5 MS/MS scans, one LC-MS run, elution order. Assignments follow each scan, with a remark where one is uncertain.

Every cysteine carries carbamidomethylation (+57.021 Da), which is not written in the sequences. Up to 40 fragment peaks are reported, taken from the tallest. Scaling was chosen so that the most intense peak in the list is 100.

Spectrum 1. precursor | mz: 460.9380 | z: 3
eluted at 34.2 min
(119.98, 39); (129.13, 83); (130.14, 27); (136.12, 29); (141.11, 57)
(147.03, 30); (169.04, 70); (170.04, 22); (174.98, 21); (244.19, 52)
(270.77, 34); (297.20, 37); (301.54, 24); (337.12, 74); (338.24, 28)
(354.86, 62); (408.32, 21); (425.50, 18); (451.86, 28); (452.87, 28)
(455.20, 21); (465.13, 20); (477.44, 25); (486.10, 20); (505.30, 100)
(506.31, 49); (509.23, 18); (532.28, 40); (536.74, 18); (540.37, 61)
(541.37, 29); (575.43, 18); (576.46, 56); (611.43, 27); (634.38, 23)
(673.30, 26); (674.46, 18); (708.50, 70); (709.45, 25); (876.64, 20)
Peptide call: PAPAPAPAPAPAKPK - very high
Matched intensity: 59% | Source protein: Myosin light chain 1/3, skeletal muscle isoform (MYL1, P05976) | Cleavage: one end was not made by the enzyme
Identified fragments: 505.30 is b6 or b12++; 129.13 is y1-H2O; 337.12 is b4 or b8++; 708.50 is y7; 169.04 is b2; 354.86 is y7++; 540.37 is y5; 141.11 is a2; 244.19 is y2; 270.77 is y5++; 147.03 is y1; 541.37 is y5 13C; 611.43 is y6; 673.30 is b8; 709.45 is y7 13C; 301.54 is b7++; 455.20 is parent-H2O+++; 876.64 is y9

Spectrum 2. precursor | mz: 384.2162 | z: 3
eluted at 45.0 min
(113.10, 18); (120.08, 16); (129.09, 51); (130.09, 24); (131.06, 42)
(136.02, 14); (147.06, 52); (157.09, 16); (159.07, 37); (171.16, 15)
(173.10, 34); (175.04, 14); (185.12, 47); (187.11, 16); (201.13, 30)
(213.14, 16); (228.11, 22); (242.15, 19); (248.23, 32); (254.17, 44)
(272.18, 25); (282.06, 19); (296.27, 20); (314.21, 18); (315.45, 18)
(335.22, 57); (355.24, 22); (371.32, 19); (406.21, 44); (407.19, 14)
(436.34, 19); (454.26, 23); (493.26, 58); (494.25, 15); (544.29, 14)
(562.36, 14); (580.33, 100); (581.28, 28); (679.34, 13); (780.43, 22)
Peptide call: GTLVTVSSASTK - very high
Matched intensity: 60% | Source protein: Immunoglobulin gamma-1 heavy chain (P0DOX5) | Cleavage: one end was not made by the enzyme
Identified fragments: 580.33 is y6; 493.26 is y5; 335.22 is y3; 147.06 is y1; 129.09 is y1-H2O; 254.17 is b3-H2O; 406.21 is y4; 131.06 is a2; 159.07 is b2; 248.23 is y2; 581.28 is y6 13C; 272.18 is b3; 454.26 is b5-H2O; 780.43 is y8; 371.32 is b4; 494.25 is y5 13C; 407.19 is y4 13C; 679.34 is y7

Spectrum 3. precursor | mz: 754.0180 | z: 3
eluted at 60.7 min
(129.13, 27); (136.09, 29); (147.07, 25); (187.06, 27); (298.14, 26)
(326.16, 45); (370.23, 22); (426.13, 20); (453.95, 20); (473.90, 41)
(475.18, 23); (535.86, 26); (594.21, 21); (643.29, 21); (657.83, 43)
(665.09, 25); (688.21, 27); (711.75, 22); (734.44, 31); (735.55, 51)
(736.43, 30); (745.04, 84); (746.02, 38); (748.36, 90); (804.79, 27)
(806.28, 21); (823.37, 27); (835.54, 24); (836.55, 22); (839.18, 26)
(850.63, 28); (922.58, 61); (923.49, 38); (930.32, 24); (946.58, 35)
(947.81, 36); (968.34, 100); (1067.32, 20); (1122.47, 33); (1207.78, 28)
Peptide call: [Formyl]-CHPGYKPTTDEPTTVICQK - very low
Identified fragments: 968.34 is y17++; 326.16 is b2; 657.83 is b11++; 473.90 is y8++; 946.58 is y8; 136.09 is imm Y; 129.13 is y1-H2O; 298.14 is a2; 535.86 is b9++; 147.07 is y1; 643.29 is b5

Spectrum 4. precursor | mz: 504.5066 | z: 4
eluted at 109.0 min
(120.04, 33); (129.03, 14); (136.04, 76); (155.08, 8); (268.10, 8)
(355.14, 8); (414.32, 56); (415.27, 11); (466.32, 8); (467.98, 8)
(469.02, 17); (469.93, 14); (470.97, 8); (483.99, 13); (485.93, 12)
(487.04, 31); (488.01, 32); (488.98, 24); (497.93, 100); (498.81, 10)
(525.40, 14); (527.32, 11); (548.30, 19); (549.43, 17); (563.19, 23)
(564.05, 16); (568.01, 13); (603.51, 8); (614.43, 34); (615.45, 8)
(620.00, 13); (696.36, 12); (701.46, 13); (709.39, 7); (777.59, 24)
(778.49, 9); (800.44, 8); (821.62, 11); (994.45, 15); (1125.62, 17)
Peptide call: SHEFHAIN[Deamidated]GMIYSLPGLK - high
Matched intensity: 60% | Source protein: Coagulation factor V (F5, P12259)
Identified fragments: 497.93 is b9++; 136.04 is imm Y; 414.32 is y4; 614.43 is y6; 120.04 is imm F; 777.59 is y7; 563.19 is b10++; 1125.62 is b10; 994.45 is b9; 620.00 is b11++; 701.46 is b12++; 527.32 is y5; 415.27 is y4 13C; 778.49 is y7 13C; 615.45 is y6 13C; 467.98 is b12+++; 355.14 is b6++; 709.39 is b6

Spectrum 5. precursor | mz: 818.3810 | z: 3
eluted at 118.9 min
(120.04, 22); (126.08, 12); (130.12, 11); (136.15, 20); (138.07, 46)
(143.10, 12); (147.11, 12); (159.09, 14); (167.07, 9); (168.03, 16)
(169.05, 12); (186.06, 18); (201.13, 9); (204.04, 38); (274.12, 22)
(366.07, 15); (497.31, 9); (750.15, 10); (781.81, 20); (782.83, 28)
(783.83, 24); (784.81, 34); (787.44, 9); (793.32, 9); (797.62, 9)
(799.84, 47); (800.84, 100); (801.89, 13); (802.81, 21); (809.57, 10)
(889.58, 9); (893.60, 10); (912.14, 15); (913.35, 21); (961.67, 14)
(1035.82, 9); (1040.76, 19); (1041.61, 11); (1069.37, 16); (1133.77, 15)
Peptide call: no peptide assigned

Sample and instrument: Species: Homo sapiens. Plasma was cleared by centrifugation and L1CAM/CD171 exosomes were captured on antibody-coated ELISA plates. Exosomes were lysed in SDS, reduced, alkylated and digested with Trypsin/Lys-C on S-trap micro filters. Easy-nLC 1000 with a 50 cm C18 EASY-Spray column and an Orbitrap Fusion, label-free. Recorded for this sample: material: neuron-derived exosomes from blood plasma; clinical group: Parkinson disease; extract: L1CAM immunocapture, S-trap tryptic digest. Protease: trypsin. Precursors were fragmented using HCD; instrument: Orbitrap Fusion. MS2 resolution: low (0.5 m/z tolerance).